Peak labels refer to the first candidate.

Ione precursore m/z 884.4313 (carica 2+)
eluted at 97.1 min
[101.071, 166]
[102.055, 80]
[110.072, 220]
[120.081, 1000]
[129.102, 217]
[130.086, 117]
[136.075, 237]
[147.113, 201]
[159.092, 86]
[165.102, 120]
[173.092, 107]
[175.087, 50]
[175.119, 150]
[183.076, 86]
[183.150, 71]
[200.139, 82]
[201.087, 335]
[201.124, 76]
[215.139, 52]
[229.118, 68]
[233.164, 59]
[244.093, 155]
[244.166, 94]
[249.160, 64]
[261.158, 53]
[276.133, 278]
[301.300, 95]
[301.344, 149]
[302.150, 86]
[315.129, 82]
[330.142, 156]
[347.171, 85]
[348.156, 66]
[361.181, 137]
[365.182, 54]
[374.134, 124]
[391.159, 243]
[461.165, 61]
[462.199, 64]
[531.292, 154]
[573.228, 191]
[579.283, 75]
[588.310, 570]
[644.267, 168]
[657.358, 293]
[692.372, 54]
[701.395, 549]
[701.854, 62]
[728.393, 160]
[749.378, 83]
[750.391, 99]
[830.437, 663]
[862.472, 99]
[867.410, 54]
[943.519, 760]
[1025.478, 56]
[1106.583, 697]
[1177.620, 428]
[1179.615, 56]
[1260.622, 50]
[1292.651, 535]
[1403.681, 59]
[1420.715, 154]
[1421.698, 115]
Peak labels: 175.12 is y1 +R; 361.18 is y3 +GE; 531.29 is y5 +GL; 588.31 is y6 +G; 701.40 is y7 +L; 830.44 is y8 +E; 943.52 is y9 +L; 1106.58 is y10 +Y; 1177.62 is y11 +A; 1292.65 is y12 +N[Deamidated]; 1420.72 is y13 +Q; 201.09 is b2 +EA; 348.16 is b3 +F; 1403.68 is y13-NH3; 701.85 is y13-H2O 2+; 183.08 is b2-H2O; 330.14 is b3-H2O; 573.23 is b5-H2O; 644.27 is b6-H2O; 102.06 is a1; 173.09 is a2; 244.09 is internal QN[Deamidated]; 276.13 is internal FQ; 315.13 is internal QN[Deamidated]A; 347.17 is internal AFQ; 391.16 is internal FQN[Deamidated]; 462.20 is internal AFQN[Deamidated]; 101.07 is imm. Q; 120.08 is imm. F; 136.08 is imm. Y
Possible peptides:
1) EAFQN[Deamidated]AYLELGGLGER 99%
Modifications: deamidation on N5 | Elemental formula: C78H118N20O27 | Calculated mass: 1766.8475 Da | Share of listed intensity explained: 71% | Bond coverage: 12 of 15 | From protein: Sodium/potassium-transporting ATPase subunit alpha-3 (Atp1a3, Q6PIC6) | Organism: Mus musculus | Stretches of unproven order: E1-A2, G12-L13, G14-E15

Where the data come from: The sample derives from Mus musculus. The sample: strain: C57BL/10J; extract: SDS lysate, MED FASP LysC and trypsin digest. Digestion was done with trypsin. Instrument = Q Exactive HF; fragmentation = HCD.